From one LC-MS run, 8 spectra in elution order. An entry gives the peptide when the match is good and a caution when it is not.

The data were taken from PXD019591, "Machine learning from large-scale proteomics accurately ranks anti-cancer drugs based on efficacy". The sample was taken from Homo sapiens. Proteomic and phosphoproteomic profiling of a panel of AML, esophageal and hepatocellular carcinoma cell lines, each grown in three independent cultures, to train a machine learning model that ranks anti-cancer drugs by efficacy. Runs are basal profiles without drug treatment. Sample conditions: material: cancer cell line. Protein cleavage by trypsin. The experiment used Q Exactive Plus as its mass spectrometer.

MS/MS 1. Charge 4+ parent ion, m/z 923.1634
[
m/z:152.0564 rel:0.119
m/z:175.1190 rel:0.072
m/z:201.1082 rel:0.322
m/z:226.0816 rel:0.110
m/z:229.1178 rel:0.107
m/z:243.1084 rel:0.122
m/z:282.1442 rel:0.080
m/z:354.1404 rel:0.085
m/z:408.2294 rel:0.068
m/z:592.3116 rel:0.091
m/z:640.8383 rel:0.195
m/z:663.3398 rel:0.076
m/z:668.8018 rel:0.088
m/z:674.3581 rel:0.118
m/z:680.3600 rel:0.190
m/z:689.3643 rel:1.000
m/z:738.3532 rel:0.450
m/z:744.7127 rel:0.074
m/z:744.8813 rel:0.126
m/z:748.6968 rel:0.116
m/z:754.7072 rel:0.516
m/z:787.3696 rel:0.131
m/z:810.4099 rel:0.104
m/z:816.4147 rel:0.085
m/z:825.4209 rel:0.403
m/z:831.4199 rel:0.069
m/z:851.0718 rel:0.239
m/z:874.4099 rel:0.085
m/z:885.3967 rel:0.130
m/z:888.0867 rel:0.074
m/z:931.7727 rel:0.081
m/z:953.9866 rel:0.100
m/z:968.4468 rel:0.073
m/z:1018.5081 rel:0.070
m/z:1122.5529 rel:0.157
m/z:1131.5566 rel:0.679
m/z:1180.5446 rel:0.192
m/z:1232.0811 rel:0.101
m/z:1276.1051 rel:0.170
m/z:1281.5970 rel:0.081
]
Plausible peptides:
  EVAENQQNQSSDPEEEKGSQPPPAAES(+79.97)QSSLRR: 0.35
  EVAENQQNQSSDPEEEKGSQPPPAAESQS(+79.97)SLRR: 0.30
  EVAENQQNQSSDPEEEKGSQPPPAAESQSS(+79.97)LRR: 0.25
The fragments leave the site open.
Species: Homo sapiens
Peak annotations (best match): 689.36 (y13-H3PO4(2+)); 1131.56 (y21-H3PO4(2+)); 738.35 (y13(2+)); 825.42 (y16-H3PO4(2+)); 640.84 (y12-H3PO4(2+)); 1180.54 (y21(2+)); 1276.11 (y24-H3PO4(2+)); 787.37 (y21(3+)); 243.11 (int(NQ)); 229.12 (b2); 953.99 (y18-H3PO4(2+)); 592.31 (y11-H3PO4(2+)); 874.41 (y16(2+)); 1281.60 (y11); 282.14 (b3-H2O); 175.12 (y1); 1018.51 (y19-H3PO4(2+)); 408.23 (y7-H3PO4(2+))

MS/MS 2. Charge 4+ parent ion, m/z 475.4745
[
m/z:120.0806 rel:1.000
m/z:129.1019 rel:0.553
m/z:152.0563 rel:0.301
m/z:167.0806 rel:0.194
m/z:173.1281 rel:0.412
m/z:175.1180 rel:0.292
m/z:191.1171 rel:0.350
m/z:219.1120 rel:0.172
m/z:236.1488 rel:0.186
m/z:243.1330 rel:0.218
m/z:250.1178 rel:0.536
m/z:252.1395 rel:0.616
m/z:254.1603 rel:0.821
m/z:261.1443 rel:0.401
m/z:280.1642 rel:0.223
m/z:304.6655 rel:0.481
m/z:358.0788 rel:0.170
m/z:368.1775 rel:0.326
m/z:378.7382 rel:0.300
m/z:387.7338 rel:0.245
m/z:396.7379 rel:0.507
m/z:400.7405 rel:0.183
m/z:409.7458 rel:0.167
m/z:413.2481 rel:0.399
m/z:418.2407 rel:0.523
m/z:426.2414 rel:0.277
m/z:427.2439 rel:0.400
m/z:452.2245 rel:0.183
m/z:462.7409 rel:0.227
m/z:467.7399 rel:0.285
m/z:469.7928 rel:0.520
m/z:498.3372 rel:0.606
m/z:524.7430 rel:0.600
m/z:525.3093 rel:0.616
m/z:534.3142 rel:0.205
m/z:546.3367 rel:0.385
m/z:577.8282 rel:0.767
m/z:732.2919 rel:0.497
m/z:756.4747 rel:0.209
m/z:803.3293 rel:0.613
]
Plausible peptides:
  RPES(+79.97)PSEIS(+79.97)PIKGSVR: 0.98
Calculated monoisotopic mass: 1897.8700 Da | Bond coverage: 5 of 15 | Species: Homo sapiens
Peak annotations: 254.16 (b2); 577.83 (y11-H3PO4(2+)); 418.24 (y4); 469.79 (y9-H3PO4(2+)); 413.25 (y8-H3PO4(2+)); 546.34 (y5); 378.74 (y7(2+)); 175.12 (y1); 756.47 (y7); 534.31 (y10-H3PO4(2+)); 236.15 (b2-H2O); 452.22 (b4-H3PO4)

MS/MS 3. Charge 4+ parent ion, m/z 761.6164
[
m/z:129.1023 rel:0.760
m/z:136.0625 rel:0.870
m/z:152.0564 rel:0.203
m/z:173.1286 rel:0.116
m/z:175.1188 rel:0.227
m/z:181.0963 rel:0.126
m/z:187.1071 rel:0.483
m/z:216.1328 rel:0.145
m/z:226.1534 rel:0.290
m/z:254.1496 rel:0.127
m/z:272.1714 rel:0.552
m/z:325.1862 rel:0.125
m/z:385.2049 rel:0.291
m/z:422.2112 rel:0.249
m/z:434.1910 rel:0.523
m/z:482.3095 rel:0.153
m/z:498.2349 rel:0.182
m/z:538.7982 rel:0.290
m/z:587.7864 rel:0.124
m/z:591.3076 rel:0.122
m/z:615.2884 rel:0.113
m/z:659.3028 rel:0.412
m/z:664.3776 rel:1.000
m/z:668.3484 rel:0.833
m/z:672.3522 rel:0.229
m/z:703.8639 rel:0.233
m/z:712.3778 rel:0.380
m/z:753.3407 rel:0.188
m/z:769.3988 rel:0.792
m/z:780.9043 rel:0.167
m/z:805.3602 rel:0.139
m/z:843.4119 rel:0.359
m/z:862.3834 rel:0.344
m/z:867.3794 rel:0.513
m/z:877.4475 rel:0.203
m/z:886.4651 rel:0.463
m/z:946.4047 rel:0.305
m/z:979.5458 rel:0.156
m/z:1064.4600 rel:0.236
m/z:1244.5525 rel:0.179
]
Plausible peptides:
  VSKPSQLQAHTPASQQT(+79.97)PPLPPYAS(+79.97)PR: 0.75
  VSKPS(+79.97)QLQAHTPASQQTPPLPPYAS(+79.97)PR: 0.10
The fragments leave the site open.
Peak annotations (best match): 769.40 (y7-H3PO4); 272.17 (y2); 434.19 (y7(2+)); 867.38 (y7); 187.11 (b2); 886.47 (b17-H3PO4(2+)); 385.20 (y7-H3PO4(2+)); 538.80 (b10(2+)); 672.35 (y6-H3PO4); 175.12 (y1); 780.90 (b15(2+)); 979.55 (y9-H3PO4); 587.79 (y10(2+))

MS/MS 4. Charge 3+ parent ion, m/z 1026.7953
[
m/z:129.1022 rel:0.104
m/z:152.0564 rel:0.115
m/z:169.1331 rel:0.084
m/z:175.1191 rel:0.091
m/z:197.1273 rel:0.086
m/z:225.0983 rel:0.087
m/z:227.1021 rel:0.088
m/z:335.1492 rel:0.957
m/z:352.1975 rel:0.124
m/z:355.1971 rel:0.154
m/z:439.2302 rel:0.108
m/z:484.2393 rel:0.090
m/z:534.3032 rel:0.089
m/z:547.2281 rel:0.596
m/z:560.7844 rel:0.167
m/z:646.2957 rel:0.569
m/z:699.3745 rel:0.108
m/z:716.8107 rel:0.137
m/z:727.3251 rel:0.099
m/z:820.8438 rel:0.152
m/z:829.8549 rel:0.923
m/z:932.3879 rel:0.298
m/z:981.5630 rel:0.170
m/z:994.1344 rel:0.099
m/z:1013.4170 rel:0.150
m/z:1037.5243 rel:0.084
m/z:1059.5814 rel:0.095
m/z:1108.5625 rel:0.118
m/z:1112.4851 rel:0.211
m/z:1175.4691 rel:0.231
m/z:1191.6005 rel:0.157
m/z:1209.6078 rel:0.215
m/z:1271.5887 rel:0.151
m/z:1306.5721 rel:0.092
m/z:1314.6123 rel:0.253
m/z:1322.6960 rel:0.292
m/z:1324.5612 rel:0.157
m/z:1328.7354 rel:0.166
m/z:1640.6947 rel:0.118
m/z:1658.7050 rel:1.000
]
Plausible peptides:
  LTHSLS(+79.97)TSDITAIPEKENEGNDVPDC(+57.02)R: 0.40
  LTHSLSTS(+79.97)DITAIPEKENEGNDVPDC(+57.02)R: 0.30
  LTHSLST(+79.97)SDITAIPEKENEGNDVPDC(+57.02)R: 0.15
The fragments leave the site open.
Species: Homo sapiens
Peak annotations (best match): 1658.71 (y14); 335.15 (y2); 829.85 (y14(2+)); 547.23 (y4); 646.30 (y5); 932.39 (y8); 1322.70 (b13-H3PO4); 1175.47 (y10); 1209.61 (b12-H3PO4); 355.20 (int(PEK)); 820.84 (y14-H2O(2+)); 1271.59 (y23-H3PO4(2+)); 716.81 (y12(2+)); 352.20 (b3); 1640.69 (y14-H2O); 439.23 (b4); 994.13 (parent-H3PO4(3+)); 727.33 (int(PEKENE)); 175.12 (y1); 484.24 (int(PEKE)); 534.30 (b5-H2O); 227.10 (int(PE)); 225.10 (int(HS)); 197.13 (b2-H2O); 1037.52 (b10-H3PO4)

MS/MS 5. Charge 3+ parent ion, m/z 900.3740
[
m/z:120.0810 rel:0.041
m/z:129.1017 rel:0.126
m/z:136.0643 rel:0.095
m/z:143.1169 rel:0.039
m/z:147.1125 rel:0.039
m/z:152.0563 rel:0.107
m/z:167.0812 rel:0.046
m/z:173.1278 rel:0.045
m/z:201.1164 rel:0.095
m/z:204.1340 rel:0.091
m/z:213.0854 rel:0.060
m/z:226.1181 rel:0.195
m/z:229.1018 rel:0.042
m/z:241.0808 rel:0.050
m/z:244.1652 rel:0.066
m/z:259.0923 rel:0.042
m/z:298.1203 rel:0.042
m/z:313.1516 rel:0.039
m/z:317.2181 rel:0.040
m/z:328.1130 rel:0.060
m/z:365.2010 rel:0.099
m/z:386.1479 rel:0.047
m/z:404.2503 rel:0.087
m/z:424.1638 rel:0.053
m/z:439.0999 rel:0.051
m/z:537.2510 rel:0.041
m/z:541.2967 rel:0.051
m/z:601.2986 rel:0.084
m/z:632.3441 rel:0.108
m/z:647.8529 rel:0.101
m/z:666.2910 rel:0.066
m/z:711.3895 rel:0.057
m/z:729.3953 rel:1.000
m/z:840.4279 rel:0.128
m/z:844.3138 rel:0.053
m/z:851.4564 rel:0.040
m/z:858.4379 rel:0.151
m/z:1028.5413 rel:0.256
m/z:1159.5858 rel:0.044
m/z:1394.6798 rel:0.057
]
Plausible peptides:
  EESPQC(+57.02)SENQSS(+79.97)PMGLEPPMSLGK: 0.40
  EES(+79.97)PQC(+57.02)SENQSSPMGLEPPMSLGK: 0.30
  EESPQC(+57.02)SENQS(+79.97)SPMGLEPPMSLGK: 0.10
  EESPQC(+57.02)S(+79.97)ENQSSPMGLEPPMSLGK: 0.05
The fragments leave the site open.
Species: Homo sapiens
Peak annotations (best match): 729.40 (y7); 1028.54 (y10); 226.12 (int(PQ)); 858.44 (y8); 840.43 (y8-H2O); 129.10 (y1-H2O); 632.34 (y6); 365.20 (y7(2+)); 204.13 (y2); 404.25 (y4); 328.11 (b3-H2O); 711.39 (y7-H2O); 241.08 (b2-H2O); 386.15 (int(PQC(+57.02))); 1159.59 (y11); 259.09 (b2); 229.10 (int(PM)); 317.22 (y3); 147.11 (y1); 313.15 (int(SPQ))

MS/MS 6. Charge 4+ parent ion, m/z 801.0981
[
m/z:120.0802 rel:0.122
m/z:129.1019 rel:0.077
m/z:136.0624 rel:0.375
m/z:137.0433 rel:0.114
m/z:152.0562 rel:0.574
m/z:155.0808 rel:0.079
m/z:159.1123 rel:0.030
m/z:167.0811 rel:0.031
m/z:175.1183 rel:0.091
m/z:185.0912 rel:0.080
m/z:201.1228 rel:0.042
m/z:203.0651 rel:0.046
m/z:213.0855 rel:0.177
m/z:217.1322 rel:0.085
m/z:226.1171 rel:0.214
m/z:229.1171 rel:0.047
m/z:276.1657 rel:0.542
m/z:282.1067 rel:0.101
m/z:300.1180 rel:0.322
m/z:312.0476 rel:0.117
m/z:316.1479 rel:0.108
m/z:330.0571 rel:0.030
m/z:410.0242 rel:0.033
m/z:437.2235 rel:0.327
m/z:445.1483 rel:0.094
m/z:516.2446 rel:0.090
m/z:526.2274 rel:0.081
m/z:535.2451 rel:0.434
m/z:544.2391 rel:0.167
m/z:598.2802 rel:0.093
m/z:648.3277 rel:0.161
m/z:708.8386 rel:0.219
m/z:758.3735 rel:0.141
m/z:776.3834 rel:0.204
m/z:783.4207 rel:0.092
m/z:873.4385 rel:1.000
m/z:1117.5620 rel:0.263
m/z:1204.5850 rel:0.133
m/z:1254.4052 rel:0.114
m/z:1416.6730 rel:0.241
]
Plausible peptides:
  TC(+57.02)NS(+79.97)PQNSTDSVSDIVPDSPFPGALGSDTR: 0.65
  T(+79.97)C(+57.02)NSPQNSTDSVSDIVPDSPFPGALGSDTR: 0.10
  TC(+57.02)NSPQNS(+79.97)TDSVSDIVPDSPFPGALGSDTR: 0.05
The fragments leave the site open.
Peak annotations (best match): 873.44 (y9); 276.17 (y2); 535.25 (y5); 437.22 (y9(2+)); 300.12 (int(PDS)); 1117.56 (y11); 1416.67 (y14); 708.84 (y14(2+)); 226.12 (int(PQ)); 776.38 (y8); 213.09 (int(PD)); 544.24 (int(PDSPF)); 648.33 (y6); 758.37 (y15(2+)); 1204.59 (y12); 120.08 (imm. F); 1254.41 (b11-H2O); 316.15 (int(SDI)); 282.11 (int(PDS-H2O)); 445.15 (b4-H3PO4); 175.12 (y1); 185.09 (int(SP)); 155.08 (int(PG)); 229.12 (int(DI)); 203.07 (int(DS)); 201.12 (int(DI-CO)); 167.08 (int(SP-H2O))

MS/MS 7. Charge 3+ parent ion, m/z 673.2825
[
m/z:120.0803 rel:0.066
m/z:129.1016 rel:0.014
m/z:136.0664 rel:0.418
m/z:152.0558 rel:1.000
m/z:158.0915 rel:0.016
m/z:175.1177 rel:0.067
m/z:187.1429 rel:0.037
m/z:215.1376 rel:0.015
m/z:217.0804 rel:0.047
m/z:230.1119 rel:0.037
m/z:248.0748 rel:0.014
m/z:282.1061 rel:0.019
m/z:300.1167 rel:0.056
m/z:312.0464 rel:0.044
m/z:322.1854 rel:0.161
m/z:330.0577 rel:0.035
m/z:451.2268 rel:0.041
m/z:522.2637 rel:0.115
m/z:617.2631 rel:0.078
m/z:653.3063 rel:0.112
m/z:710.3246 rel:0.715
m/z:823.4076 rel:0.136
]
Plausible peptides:
  TQS(+79.97)GNFYTDTLGMAEFR: 0.65
  TQSGNFYT(+79.97)DTLGMAEFR: 0.15
  TQSGNFY(+79.97)TDTLGMAEFR: 0.05
  T(+79.97)QSGNFYTDTLGMAEFR: 0.05
The fragments leave the site open.
Species: Homo sapiens
Peak annotations (best match): 710.32 (y6); 322.19 (y2); 823.41 (y7); 522.26 (y4); 653.31 (y5); 617.26 (b6-H3PO4); 175.12 (y1); 120.08 (imm. F); 217.08 (int(TD)); 451.23 (y3); 187.14 (int(TL-CO)); 230.11 (b2); 158.09 (y1-NH3); 215.14 (int(TL))

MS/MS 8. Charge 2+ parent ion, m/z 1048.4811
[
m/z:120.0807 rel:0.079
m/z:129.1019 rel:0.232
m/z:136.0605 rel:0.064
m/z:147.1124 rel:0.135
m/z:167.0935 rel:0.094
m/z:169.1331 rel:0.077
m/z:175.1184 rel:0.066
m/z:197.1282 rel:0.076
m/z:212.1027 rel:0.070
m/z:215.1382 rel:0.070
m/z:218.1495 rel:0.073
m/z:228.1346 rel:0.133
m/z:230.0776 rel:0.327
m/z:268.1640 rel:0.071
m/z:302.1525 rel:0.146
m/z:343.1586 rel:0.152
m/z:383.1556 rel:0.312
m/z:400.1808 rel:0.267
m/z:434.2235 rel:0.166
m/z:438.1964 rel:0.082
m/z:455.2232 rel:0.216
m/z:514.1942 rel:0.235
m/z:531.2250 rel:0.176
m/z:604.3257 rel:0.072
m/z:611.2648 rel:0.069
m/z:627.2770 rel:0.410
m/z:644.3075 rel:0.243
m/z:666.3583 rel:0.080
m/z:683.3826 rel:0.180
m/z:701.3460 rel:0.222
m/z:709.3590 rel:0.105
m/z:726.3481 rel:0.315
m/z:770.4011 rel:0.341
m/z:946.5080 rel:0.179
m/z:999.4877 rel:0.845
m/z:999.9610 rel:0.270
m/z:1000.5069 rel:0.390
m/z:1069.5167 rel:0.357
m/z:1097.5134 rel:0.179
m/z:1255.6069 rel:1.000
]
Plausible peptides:
  DNLGMLVWS(+79.97)PNQNLSEAK: 0.98
Calculated monoisotopic mass: 2094.9446 Da | Bond coverage: 9 of 17 | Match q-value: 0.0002 | Species: Homo sapiens
Peak annotations: 1255.61 (y11-H3PO4); 999.49 (parent-H3PO4(2+)); 627.28 (b6-NH3); 1000.51 (y9); 1069.52 (y10-H3PO4); 230.08 (b2); 726.35 (b7-NH3); 383.16 (b4-NH3); 400.18 (b4); 644.31 (b6); 514.19 (b5-NH3); 129.10 (y1-H2O); 531.23 (b5); 434.22 (y4); 343.16 (b3); 302.15 (int(LGM)); 147.11 (y1); 228.13 (int(NL)); 218.15 (y2); 212.10 (int(PN))